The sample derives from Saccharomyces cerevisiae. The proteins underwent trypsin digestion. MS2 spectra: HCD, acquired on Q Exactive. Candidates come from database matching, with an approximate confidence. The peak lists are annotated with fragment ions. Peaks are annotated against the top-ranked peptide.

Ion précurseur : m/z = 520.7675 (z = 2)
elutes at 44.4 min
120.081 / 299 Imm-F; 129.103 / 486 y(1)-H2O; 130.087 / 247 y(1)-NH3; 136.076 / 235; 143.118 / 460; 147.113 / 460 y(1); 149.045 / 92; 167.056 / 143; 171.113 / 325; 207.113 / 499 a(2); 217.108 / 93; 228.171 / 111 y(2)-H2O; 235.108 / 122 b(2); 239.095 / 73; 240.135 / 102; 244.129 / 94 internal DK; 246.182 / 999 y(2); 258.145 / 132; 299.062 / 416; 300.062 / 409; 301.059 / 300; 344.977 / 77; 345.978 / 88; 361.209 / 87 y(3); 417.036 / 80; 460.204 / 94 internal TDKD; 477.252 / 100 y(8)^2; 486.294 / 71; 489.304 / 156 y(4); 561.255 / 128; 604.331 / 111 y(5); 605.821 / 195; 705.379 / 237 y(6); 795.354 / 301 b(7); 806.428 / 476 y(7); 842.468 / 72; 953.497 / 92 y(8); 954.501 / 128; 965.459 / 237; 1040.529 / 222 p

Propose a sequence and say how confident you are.
SFTTDKDVK 0.99

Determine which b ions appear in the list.
b2 and b7.

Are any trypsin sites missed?
1 altogether: after K6.